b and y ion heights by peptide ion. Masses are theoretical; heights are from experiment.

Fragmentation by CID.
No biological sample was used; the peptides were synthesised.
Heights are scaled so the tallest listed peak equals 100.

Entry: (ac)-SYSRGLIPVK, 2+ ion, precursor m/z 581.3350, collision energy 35
246.181 = 2.00% [y2];
343.234 = 34.01% [y3];
456.318 = 3.00% [y4];
458.748 = 4.00% [b8++];
516.814 = 2.00% [y9++];
536.246 = 2.00% [b4];
593.268 = 1.00% [b5];
626.424 = 2.00% [y6];
706.352 = 11.00% [b6];
819.436 = 100.00% [b7];
1015.557 = 25.00% [b9]

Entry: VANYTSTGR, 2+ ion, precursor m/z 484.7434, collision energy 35
171.113 = 15.00% [b2];
175.119 = 1.00% [y1];
232.140 = 5.00% [y2];
285.156 = 18.01% [b3];
333.188 = 10.00% [y3];
399.691 = 32.01% [y7++];
420.220 = 68.02% [y4];
435.209 = 6.00% [y8++];
448.219 = 31.01% [b4];
521.268 = 100.00% [y5];
549.267 = 12.00% [b5];
636.299 = 3.00% [b6];
684.331 = 40.99% [y6];
798.374 = 83.01% [y7];
869.411 = 11.00% [y8]

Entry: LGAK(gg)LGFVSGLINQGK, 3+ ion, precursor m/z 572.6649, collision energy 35
171.113 = 2.00% [b2];
204.134 = 6.00% [y2];
242.150 = 4.00% [b3];
280.164 = 2.00% [y5++];
299.190 = 1.00% [b5++];
332.193 = 8.00% [y3];
336.706 = 7.00% [y6++];
365.216 = 6.00% [y7++];
401.235 = 9.00% [b7++];
408.732 = 36.01% [y8++];
446.236 = 70.02% [y4];
450.769 = 36.01% [b8++];
458.267 = 24.00% [y9++];
484.288 = 13.00% [b4];
494.285 = 31.01% [b9++];
522.795 = 16.00% [b10++];
531.801 = 6.00% [y10++];
559.320 = 100.00% [y5];
560.311 = 56.01% [y11++];
579.338 = 7.00% [b11++];
597.372 = 18.99% [b5];
616.854 = 4.00% [y12++];
635.880 = 64.99% [b12++];
654.393 = 9.00% [b6];
672.404 = 24.00% [y6];
692.901 = 8.00% [b13++];
729.425 = 56.98% [y7];
737.922 = 4.00% [y13++];
756.930 = 6.00% [b14++];
773.441 = 6.00% [y14++];
785.441 = 4.00% [b15++];
801.462 = 31.01% [b7];
816.457 = 62.99% [y8];
900.530 = 27.00% [b8];
915.526 = 5.00% [y9];
987.562 = 4.00% [b9];
1044.584 = 5.00% [b10];
1157.668 = 2.00% [b11]

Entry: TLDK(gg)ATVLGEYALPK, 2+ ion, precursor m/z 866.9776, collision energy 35
244.166 = 4.00% [y2];
330.166 = 2.00% [b3];
357.250 = 10.00% [y3];
428.287 = 7.00% [y4];
495.287 = 1.00% [y9++];
572.304 = 16.00% [b4];
581.329 = 1.00% [y11++];
591.350 = 17.00% [y5];
643.341 = 27.00% [b5];
653.338 = 1.00% [b11++];
688.856 = 2.00% [b12++];
702.398 = 25.00% [y12++];
720.393 = 13.00% [y6];
744.389 = 16.00% [b6];
745.398 = 6.00% [b13++];
759.912 = 38.99% [y13++];
777.414 = 100.00% [y7];
793.925 = 3.00% [b14++];
816.454 = 3.00% [y14++];
843.457 = 52.00% [b7];
890.498 = 89.01% [y8];
956.541 = 50.98% [b8];
989.567 = 35.01% [y9];
1013.563 = 7.00% [b9];
1090.614 = 66.02% [y10];
1142.605 = 11.00% [b10];
1161.651 = 49.00% [y11];
1305.668 = 7.00% [b11];
1376.706 = 17.00% [b12];
1403.789 = 2.00% [y12];
1489.790 = 68.02% [b13];
1518.816 = 3.00% [y13]